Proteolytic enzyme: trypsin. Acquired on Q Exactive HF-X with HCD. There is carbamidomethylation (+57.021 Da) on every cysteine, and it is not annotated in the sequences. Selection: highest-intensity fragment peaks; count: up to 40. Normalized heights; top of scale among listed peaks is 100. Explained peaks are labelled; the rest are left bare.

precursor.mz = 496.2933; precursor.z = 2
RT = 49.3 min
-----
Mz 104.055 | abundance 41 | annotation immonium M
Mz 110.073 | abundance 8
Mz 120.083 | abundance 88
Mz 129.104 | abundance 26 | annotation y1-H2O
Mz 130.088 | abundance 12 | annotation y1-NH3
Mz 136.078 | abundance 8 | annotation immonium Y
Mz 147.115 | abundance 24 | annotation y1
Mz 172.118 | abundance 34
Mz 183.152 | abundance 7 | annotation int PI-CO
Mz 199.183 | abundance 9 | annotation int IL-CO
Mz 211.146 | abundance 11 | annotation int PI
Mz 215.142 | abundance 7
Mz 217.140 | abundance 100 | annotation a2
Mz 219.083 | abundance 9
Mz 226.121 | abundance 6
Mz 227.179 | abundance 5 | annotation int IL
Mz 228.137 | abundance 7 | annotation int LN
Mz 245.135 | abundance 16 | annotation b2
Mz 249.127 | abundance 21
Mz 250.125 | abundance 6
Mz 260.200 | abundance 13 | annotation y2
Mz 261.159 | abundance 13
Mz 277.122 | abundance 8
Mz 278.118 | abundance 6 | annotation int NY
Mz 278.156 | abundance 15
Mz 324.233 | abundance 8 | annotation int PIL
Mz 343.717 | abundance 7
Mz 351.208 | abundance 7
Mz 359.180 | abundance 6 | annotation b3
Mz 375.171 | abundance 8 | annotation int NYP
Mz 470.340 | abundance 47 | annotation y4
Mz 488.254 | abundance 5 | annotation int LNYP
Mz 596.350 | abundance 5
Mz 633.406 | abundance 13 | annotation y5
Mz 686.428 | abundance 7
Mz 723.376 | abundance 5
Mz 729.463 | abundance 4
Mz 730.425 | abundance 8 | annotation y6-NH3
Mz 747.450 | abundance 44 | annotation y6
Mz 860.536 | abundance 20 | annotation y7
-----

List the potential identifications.
  MLNYPILK (firm)

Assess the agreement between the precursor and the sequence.
The m/z calculates to 496.2859, so the error is +14.9 ppm.